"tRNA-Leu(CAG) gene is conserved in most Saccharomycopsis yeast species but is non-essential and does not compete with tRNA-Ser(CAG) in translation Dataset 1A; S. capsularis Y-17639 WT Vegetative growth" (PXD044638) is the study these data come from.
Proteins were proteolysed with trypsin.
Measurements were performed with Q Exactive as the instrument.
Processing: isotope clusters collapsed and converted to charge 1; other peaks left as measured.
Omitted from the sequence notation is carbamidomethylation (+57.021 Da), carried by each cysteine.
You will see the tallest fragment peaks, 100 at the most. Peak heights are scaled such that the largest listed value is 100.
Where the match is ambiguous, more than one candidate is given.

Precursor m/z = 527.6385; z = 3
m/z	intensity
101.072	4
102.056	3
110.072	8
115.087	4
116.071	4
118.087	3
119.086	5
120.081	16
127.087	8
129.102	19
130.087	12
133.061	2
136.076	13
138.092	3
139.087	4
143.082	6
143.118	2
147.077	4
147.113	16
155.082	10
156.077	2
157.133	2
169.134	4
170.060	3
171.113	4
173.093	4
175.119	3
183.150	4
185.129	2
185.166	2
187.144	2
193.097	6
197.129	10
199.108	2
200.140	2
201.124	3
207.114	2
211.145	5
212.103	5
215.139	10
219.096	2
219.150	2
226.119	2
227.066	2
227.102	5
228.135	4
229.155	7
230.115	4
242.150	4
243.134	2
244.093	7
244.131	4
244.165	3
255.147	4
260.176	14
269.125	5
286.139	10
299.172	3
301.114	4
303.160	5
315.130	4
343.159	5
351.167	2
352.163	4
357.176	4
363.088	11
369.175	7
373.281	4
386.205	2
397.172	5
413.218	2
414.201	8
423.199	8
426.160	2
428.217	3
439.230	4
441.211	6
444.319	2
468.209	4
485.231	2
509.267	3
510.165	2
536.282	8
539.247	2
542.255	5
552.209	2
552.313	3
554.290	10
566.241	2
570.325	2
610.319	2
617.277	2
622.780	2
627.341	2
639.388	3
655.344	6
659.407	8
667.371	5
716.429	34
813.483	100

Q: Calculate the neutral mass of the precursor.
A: From (m/z − 1.00728) × 3 we get 1579.894 Da.

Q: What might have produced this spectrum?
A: AAVQDGILPGGGTALLK
Reliability: near certain, 99%
Could also be: nothing close

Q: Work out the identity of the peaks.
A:
ion	m/z
Imm-Q	101.07
a2	115.09
y1-18	129.10
y1-17	130.09
b2	143.08
y1	147.11
y3(2+)	187.14
int(PGG)	212.10
int(GTA)	230.12
b3	242.15
int(PGGG)	269.13
int(DGI)	286.14
int(AVQ)	299.17
int(QDG)	301.11
int(VQD)	343.16
y3	373.28
int(AVQD)	414.20
int(PGGGTA)	441.21
y4	444.32
b5-17	468.21
b5	485.23
b6	542.26
a7	627.34
b7	655.34
y7	659.41
y8	716.43
y9	813.48

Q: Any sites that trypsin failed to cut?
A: The peptide contains none.

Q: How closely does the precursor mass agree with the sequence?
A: By calculation the m/z is 527.6384, which means an error of +0.2 ppm.